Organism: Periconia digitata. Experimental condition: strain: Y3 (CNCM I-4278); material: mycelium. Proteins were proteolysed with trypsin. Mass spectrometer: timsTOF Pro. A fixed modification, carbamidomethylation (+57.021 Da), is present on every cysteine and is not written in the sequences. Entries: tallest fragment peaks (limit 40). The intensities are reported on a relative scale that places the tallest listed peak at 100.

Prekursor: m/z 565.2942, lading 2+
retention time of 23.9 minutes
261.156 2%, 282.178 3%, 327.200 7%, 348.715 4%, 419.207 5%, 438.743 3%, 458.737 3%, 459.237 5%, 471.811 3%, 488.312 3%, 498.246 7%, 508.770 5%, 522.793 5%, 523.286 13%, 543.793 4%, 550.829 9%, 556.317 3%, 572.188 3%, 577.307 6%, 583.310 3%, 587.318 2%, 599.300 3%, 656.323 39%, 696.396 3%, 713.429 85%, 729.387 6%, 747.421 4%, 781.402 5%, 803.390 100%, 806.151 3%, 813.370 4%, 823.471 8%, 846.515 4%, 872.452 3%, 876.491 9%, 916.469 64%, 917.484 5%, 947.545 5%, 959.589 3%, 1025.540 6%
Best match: NVLFGTWHR, secure
PTMs: none | Precursor mass error: -8.0 ppm | Cleavages seen: 5 of 8 | From protein: tyrosinase (PDIGIT_LOCUS11558, A0A9W4ULZ7) | Residues: 131-139 | Precursor neutral mass: 1128.574 Da
Labelled peaks:
261.156 2% (internal LF), 282.178 3% (none), 327.200 7% (b3), 348.715 4% (none), 419.207 5% (none), 438.743 3% (none), 458.737 3% (y7(2+)), 459.237 5% (none), 471.811 3% (none), 488.312 3% (none), 498.246 7% (y3), 508.770 5% (none), 522.793 5% (none), 523.286 13% (none), 543.793 4% (none), 550.829 9% (none), 556.317 3% (none), 572.188 3% (none), 577.307 6% (none), 583.310 3% (none), 587.318 2% (none), 599.300 3% (y4), 656.323 39% (y5), 696.396 3% (none), 713.429 85% (none), 729.387 6% (none), 747.421 4% (none), 781.402 5% (none), 803.390 100% (y6), 806.151 3% (none), 813.370 4% (none), 823.471 8% (none), 846.515 4% (none), 872.452 3% (none), 876.491 9% (none), 916.469 64% (y7), 917.484 5% (none), 947.545 5% (none), 959.589 3% (none), 1025.540 6% (none)